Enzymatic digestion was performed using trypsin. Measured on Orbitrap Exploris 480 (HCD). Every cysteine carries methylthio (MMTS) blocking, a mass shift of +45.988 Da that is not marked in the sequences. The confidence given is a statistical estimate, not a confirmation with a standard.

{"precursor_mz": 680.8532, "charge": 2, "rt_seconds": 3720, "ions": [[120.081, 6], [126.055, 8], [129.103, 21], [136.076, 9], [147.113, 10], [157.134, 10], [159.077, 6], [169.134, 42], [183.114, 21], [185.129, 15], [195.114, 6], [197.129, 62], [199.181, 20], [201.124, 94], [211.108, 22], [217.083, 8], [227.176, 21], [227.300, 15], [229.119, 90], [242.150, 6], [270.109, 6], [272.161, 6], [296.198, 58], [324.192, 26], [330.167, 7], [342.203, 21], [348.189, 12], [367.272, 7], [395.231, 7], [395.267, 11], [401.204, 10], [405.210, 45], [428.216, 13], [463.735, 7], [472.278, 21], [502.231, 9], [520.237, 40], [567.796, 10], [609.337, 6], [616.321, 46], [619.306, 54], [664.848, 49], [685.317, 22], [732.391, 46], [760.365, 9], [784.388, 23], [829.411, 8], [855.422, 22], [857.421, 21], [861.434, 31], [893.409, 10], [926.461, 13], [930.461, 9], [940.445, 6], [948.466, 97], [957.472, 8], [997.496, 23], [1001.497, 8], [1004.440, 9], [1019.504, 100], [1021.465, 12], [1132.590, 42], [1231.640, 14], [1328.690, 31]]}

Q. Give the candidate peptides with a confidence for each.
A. EVIASEIVDGGGSK
Confidence in the match: high

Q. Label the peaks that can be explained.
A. y1 +K (147.113), y4 +GGS (348.189), y5 +G (405.210), y6 +D (520.237), y7 +V (619.306), y8 +I (732.391), y9 +E (861.434), y10 +S (948.466), y11 +A (1019.504), y12 +I (1132.590), b2 +EV (229.119), b3 +I (342.203), y1-H2O (129.103), y6-H2O (502.231), y10-H2O (930.461), y11-H2O (1001.497), b2-H2O (211.108), b3-H2O (324.192), b4-H2O (395.231), a2 (201.124), internal-IA-CO (157.134), internal-AS (159.077), internal-IA (185.129), internal-SE (217.083), internal-IAS (272.161), internal-SEI (330.167), internal-IASE (401.204)

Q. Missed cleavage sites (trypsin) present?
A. No.